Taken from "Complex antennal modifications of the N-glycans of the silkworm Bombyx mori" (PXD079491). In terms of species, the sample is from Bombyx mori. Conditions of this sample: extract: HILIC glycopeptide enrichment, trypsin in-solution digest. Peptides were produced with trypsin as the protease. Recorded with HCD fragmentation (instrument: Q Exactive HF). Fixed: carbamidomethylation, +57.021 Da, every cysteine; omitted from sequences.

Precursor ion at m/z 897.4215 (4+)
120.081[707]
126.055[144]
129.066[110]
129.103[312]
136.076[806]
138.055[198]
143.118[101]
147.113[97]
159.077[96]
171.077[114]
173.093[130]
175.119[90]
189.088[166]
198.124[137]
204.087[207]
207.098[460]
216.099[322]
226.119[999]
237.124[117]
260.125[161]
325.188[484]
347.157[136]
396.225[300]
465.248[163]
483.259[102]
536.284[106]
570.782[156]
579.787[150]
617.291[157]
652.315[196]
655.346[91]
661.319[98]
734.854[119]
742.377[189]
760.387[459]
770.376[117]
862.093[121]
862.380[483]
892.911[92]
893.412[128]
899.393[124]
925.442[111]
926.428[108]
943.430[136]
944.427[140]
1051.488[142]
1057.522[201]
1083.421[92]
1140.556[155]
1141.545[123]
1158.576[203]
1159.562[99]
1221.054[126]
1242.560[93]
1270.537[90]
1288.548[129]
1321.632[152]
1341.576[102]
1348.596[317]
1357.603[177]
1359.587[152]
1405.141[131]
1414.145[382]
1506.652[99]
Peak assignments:
mz,ion
120.081,imm F
136.076,imm Y
159.077,int. TG
173.093,int. AT
189.088,y2-18
198.124,int. PQ-28
207.098,y2
216.099,b2
226.119,int. PQ
260.125,y3-18
325.188,int. PQV
347.157,y4-18
396.225,int. PQVA
483.259,int. PQVAS
570.782,b11-18^2
579.787,b11^2
617.291,b6
652.315,b12-18^2
661.319,b12^2
734.854,b13^2
742.377,y8-18
760.387,y8
770.376,b14^2
892.911,precursor-18^4
926.428,b9-18
944.427,b9
1057.522,b10
1140.556,b11-18
1141.545,b11-17
1158.576,b11
1221.054,b22^2
1321.632,b12
1348.596,b25-18^2
1357.603,b25^2
1405.141,b26-18^2
1414.145,b26^2
Likeliest peptide: TNTDGKPETITYFADETGYHAQGESIPQVASATS (fairly confident)
Formula: C154H232N40O59; Mass error: +5.2 ppm; Explained intensity: 69%; Cleavage: one end was not made by the enzyme